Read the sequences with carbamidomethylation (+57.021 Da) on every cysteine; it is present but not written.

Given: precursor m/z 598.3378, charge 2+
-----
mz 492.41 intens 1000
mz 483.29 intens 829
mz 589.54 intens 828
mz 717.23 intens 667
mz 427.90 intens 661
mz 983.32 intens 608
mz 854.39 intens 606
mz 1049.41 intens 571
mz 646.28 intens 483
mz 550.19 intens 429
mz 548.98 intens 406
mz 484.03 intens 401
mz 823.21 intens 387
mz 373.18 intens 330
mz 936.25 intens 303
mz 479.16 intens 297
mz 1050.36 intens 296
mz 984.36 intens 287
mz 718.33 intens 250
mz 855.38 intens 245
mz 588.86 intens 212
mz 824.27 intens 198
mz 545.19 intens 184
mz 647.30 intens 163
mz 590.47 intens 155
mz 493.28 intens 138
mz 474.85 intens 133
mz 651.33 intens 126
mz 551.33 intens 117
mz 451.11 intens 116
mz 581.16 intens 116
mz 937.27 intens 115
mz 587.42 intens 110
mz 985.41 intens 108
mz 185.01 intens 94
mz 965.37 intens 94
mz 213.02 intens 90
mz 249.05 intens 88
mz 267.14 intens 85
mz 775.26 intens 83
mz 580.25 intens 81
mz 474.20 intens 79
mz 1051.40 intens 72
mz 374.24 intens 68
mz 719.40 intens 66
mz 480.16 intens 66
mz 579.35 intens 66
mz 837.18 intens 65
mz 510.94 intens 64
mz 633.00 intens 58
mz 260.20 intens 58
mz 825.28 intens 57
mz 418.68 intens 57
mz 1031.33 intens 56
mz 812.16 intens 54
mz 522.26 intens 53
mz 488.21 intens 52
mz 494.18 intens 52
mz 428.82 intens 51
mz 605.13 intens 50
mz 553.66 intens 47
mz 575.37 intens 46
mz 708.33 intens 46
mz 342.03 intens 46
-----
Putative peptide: VIEHATGDLIK (99%)
PTMs: none | Monoisotopic mass: 1194.6608 Da | Error: +0.2 ppm | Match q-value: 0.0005 | From protein: Large ribosomal subunit protein uL5 (rplE, B2UEK7) | Observed mass: 1194.661 Da | Residues whose order the peaks leave open: none
Peak assignments: a2+ at 185.01; b2+ at 213.02; y2+ at 260.20; b3+ at 342.03; y3+ at 373.18; y3+ isotope at 374.24; y8-H2O++ at 418.68; y8++ at 427.90; a4+ at 451.11; b4+ at 479.16; b4+ isotope at 480.16; y4+ at 488.21; y9++ at 492.41; a5+ at 522.26; y5+ at 545.19; y10++ at 548.98; b5+ at 550.19; b5+ isotope at 551.33; prec-H2O++ at 589.54; y6+ at 646.28; y6+ isotope at 647.30; b6+ at 651.33; b7+ at 708.33; y7+ at 717.23; y7+ isotope at 718.33; b8+ at 823.21; b8+ isotope at 824.27; y8+ at 854.39; y8+ isotope at 855.38; b9+ at 936.25; b9+ isotope at 937.27; y9-H2O+ at 965.37; y9+ at 983.32; y9+ isotope at 984.36; b10-H2O+ at 1031.33; b10+ at 1049.41; b10+ isotope at 1050.36

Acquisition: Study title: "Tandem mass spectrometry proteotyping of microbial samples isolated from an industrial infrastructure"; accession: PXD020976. Digestion protease: trypsin. Analysis was carried out on LTQ Orbitrap. Fragments were measured at unit resolution, so match them within 0.5 m/z.